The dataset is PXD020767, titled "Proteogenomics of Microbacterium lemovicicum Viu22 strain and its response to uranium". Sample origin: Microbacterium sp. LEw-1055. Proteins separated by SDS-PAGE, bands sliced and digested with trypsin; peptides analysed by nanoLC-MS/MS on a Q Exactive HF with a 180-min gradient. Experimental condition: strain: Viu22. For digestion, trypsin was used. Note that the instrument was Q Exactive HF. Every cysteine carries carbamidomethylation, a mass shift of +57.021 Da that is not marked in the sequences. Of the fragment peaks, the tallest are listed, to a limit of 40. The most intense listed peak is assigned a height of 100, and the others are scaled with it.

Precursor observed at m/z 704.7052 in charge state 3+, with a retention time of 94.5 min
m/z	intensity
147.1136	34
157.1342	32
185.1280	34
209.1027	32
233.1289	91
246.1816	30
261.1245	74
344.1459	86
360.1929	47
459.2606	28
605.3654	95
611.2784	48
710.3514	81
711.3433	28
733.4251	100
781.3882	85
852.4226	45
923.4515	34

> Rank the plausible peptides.
- AHTTAEVAAALDDLGAPYVVK: almost certain

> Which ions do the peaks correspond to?
147.1136 = y1; 157.1342 = internal-AL-CO; 185.1280 = internal-AL; 209.1027 = b2; 233.1289 = internal-PY-CO; 246.1816 = y2; 261.1245 = internal-PY; 344.1459 = internal-LDD; 360.1929 = internal-PYV; 459.2606 = internal-PYVV; 605.3654 = y5; 611.2784 = b6; 710.3514 = b7; 733.4251 = y7; 781.3882 = b8; 852.4226 = b9; 923.4515 = b10